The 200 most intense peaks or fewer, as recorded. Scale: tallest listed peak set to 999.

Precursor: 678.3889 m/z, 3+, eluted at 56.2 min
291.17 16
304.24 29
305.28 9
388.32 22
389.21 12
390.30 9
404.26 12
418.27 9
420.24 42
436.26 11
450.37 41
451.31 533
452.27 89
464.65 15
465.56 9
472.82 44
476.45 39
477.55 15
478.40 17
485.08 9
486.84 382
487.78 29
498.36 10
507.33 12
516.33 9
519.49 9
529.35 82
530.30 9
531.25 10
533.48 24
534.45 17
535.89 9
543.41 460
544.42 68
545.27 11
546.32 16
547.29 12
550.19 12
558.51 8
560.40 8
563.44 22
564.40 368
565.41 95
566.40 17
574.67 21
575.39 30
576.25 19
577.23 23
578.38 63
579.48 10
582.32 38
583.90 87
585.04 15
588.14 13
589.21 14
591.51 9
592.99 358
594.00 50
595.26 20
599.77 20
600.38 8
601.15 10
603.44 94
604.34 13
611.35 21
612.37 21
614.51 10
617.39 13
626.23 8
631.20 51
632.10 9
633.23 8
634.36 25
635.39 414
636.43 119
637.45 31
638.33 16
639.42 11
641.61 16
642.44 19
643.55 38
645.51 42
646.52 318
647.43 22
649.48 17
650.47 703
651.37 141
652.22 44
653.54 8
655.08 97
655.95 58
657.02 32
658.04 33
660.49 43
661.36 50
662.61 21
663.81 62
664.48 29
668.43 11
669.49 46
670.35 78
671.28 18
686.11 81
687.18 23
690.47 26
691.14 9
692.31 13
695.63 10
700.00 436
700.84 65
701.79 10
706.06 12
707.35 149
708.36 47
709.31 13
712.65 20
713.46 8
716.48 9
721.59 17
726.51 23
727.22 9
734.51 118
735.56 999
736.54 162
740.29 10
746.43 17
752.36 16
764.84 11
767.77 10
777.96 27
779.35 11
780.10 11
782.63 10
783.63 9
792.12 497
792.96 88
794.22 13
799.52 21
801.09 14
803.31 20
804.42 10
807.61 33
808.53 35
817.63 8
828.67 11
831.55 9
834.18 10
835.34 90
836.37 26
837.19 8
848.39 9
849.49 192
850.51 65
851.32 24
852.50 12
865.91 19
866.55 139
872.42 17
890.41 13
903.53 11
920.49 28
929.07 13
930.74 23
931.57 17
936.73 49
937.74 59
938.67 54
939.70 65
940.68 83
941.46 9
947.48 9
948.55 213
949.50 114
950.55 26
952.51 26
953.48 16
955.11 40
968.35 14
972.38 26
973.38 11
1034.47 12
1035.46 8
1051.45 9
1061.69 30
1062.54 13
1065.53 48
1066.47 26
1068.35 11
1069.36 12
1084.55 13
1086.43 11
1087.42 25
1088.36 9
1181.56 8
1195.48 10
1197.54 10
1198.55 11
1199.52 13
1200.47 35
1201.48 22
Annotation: {"420.24": "b1", "451.31": "y1", "452.27": "y1 isotope", "486.84": "b6++", "543.41": "b7++", "564.40": "y2", "565.41": "y2 isotope", "583.90": "b8-H2O++", "592.99": "b8++", "635.39": "y3", "636.43": "y3 isotope", "650.47": "b9++", "655.08": "y9-H2O++", "700.00": "b10++", "707.35": "b4", "708.36": "b4 isotope", "734.51": "y4", "735.56": "b11++", "792.12": "b12++", "835.34": "b5", "836.37": "b5 isotope", "849.49": "y5", "850.51": "y5 isotope", "948.55": "y6", "949.50": "y6 isotope", "972.38": "b6", "973.38": "b6 isotope", "1061.69": "y7", "1062.54": "y7 isotope"}
Rank 1: [+304.2071]-DATDQHIVDVALK[+304.2071]
Probability correct: 99%
Other candidates: none in contention
PTMs: a TMTpro tag on the N-terminus and a TMTpro tag on K13; Matched intensity: 60%; Protein: Collagen alpha-2(IX) chain (COL9A2, Q14055); Protein positions: 519-531

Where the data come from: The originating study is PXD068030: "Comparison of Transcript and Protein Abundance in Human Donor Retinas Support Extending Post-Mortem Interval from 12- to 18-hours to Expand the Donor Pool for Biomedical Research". Derived from Homo sapiens. The sample: material: retina (macular punch inferior to fovea); mixed in multiplex: post-mortem interval 12 h and 18 h, 7 donors; fraction: high pH fraction 22% acetonitrile. Protease used: trypsin. The fragmentation method was CID, and the measurements were made on Orbitrap Eclipse. Fragment tolerance: 0.5 m/z.